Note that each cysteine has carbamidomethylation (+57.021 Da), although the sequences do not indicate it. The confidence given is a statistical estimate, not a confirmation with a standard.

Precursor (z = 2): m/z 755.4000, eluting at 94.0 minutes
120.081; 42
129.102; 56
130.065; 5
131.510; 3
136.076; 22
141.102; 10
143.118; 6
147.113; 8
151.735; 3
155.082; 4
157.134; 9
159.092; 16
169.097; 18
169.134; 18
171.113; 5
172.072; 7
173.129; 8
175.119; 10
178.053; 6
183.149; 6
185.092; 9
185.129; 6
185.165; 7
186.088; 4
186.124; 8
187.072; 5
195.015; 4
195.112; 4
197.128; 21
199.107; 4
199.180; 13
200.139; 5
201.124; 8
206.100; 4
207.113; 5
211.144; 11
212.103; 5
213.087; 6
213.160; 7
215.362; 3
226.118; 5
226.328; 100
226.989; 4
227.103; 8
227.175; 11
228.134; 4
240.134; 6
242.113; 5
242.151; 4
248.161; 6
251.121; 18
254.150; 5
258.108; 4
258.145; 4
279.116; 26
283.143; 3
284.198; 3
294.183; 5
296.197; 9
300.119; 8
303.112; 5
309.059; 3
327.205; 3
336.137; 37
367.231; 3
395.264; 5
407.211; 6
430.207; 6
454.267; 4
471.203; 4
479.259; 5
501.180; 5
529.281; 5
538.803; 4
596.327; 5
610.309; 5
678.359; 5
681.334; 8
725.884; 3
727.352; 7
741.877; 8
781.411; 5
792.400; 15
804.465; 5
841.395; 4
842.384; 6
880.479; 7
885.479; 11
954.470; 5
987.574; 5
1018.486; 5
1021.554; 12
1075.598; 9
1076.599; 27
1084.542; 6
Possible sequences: {"MFGVPVVVAMNAFK": "99%"}
Elemental formula: C71H112N16O16S2
Calculated mass: 1508.7884 Da
Explained intensity: 24%
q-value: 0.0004
Neutral mass: 1508.785 Da
Order taken from the database: M1-F2, P5-V8, N11-A12
Fragment assignments:
129.10	y(1)-H2O
120.08	imm F
336.14	b(3)
279.12	b(2)
251.12	a(2)
1075.60	y(10)
147.11	y(1)
681.33	y(6)
610.31	y(5)
479.26	y(4)
294.18	y(2)

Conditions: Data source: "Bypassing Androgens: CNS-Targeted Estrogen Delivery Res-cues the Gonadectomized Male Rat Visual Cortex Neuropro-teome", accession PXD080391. This one is from Rattus norvegicus. For digestion, trypsin was used. Which instrument? Orbitrap Exploris 480.